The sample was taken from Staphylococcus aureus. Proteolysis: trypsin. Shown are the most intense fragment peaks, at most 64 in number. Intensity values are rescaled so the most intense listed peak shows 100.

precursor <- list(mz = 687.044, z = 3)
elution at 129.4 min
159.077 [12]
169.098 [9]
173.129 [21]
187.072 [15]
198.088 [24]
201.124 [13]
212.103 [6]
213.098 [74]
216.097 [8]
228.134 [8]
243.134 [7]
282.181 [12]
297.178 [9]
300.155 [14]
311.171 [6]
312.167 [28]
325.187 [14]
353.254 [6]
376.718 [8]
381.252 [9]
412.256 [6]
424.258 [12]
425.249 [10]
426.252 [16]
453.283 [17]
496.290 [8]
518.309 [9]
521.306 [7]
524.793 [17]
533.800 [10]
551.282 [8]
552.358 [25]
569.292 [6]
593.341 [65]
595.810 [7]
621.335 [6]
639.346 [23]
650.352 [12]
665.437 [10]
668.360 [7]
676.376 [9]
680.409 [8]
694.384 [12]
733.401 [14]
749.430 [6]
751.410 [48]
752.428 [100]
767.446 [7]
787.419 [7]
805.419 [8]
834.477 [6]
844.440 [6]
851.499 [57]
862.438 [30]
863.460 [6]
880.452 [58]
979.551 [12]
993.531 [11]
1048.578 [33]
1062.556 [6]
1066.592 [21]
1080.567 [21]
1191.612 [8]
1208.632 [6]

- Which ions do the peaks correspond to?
  213.098	y2 +HG
312.167	y3 +V
425.249	y4 +L
496.290	y5 +A
593.341	y6 +P
297.178	y6++
694.384	y7 +T
751.410	y8 +G
880.452	y9 +E
993.531	y10 +I
1080.567	y11 +S
1208.632	y12 +Q
187.072	b2 +DA
300.155	b3 +I
639.346	b6 +KPN
752.428	b7 +L
376.718	b7++
851.499	b8 +V
426.252	b8++
979.551	b9 +Q
1066.592	b10 +S
533.800	b10++
676.376	y7-H2O
733.401	y8-H2O
862.438	y9-H2O
1062.556	y11-H2O
1191.612	y12-NH3
595.810	y12-H2O++
621.335	b6-H2O
311.171	b6-H2O++
834.477	b8-NH3
1048.578	b10-H2O
524.793	b10-H2O++
159.077	a2
169.098	internal PA
173.129	internal SI-CO
198.088	internal QS-H2O
201.124	internal SI
212.103	internal PN
216.097	internal QS
228.134	internal NL
243.134	internal IE
282.181	internal PAL
325.187	internal PNL
381.252	internal PALV
424.258	internal PNLV
453.283	internal IKPN
518.309	internal PALVH

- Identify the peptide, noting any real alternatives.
  DAIKPNLVQSIEGTPALVHG
Probability: 99%

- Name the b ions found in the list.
  b2, b3, b6, b7, b8, b9 and b10.

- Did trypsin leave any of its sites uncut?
  No.

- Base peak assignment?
  The m/z 752.428 peak is b7, meaning the first 7 residues (DAIKPNL), charge 1+.